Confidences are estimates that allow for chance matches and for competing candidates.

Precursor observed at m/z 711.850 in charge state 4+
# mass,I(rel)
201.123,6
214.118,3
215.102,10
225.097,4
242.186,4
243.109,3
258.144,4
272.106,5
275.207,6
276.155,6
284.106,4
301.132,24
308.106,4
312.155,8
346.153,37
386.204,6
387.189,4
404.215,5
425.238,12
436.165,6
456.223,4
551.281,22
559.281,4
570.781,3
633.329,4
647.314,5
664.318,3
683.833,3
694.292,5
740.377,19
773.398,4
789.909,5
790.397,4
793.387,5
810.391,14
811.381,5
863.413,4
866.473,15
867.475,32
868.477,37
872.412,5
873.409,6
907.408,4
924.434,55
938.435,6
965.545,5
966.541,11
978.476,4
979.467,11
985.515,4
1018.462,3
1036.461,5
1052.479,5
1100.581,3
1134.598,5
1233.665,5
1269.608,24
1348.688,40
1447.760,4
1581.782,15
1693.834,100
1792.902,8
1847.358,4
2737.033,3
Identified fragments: 276.16 (y2 +EK), 404.22 (y3 +Q), 551.28 (y4 +F), 810.39 (y6 +VC(cam)), 924.43 (y7 +N), 1052.48 (y8 +Q), 346.15 (b2 +(cam)-C(cam)K), 570.78 (b9²⁺), 1269.61 (b10 +E), 683.83 (b11²⁺ +P), 456.22 (b11³⁺), 740.38 (b12²⁺ +L), 789.91 (b13²⁺ +V), 1693.83 (b14 +D), 1792.90 (b15 +V), 258.14 (y2-H2O), 386.20 (y3-H2O), 387.19 (y3-NH3), 694.29 (y5-NH3), 907.41 (y7-NH3), 214.12 (internal VN), 215.10 (internal VD), 243.11 (internal QN), 308.11 (internal C(cam)F), 425.24 (internal PLVD), 436.17 (internal C(cam)FQ)
Hits: {"(cam)-C(cam)KPVNTFVHEPLVDVQNVC(cam)FQEK": "fair", "C(cam)K(cam)PVNTFVHEPLVDVQNVC(cam)FQEK": "speculative"}
The site of the modification is ambiguous.
Precursor neutral mass: 2843.371 Da

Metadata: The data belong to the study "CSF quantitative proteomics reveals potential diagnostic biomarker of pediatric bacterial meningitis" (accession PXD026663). The origin of the sample is Homo sapiens. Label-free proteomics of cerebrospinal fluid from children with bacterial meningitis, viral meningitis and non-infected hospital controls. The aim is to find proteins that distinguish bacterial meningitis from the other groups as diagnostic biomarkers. Sample details: material: cerebrospinal fluid. The protease used was trypsin. MS instrument: Q Exactive. The software merged each recognised isotope cluster into one peak at charge 1.